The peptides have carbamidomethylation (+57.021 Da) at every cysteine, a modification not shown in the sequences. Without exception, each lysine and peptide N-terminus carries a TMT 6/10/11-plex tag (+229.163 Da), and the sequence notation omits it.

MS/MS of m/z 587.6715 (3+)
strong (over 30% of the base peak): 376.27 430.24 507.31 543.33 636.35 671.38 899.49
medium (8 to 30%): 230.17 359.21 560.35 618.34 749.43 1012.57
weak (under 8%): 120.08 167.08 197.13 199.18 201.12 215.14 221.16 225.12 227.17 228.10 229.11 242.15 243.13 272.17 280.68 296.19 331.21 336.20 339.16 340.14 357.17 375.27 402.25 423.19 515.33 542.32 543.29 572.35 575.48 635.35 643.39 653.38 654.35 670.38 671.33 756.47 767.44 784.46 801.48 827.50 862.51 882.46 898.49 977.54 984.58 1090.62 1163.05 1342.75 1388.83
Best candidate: EALQLDLLEMK
Match confidence: 0.99
Alternatives: n/a
PTMs: only the fixed ones | Elemental formula: C73[13C]8H139N15[15N]2O23S | Matched intensity: 90% | Source protein: GRIP and coiled-coil domain-containing protein 2 (Gcc2, Q8CHG3)
Labelled peaks:
ion	m/z
y1	376.27
y2	507.31
y3	636.35
y4	749.43
y5	862.51
y6	977.54
y7	1090.62
b1	359.21
b2	430.24
b3	543.33
b4	671.38
b5	784.46
b6	899.49
b7	1012.57
y3-H2O	618.34
b4-NH3	654.35
b5-NH3	767.44
b6-NH3	882.46
a1	331.21
a2	402.25
a3	515.33
a4	643.39
a5	756.47
a7	984.58
int. LL-CO	199.18
int. LD-CO	201.12
int. LE-CO	215.14
int. LE-H2O	225.12
int. LL	227.17
int. LD	229.11
int. LQ	242.15
int. LE	243.13
int. QLD	357.17
tag ion	230.17

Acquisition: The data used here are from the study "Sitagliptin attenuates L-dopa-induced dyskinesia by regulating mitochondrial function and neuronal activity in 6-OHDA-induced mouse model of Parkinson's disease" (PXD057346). Derived from Mus musculus. Recorded for this sample: run type: fraction series; material: striatum; mixed conditions: vehicle + L-dopa and sitagliptin + L-dopa; fraction: fraction 01. Digestion enzyme: trypsin. Acquisition details: instrument Orbitrap Exploris 240, fragmentation HCD.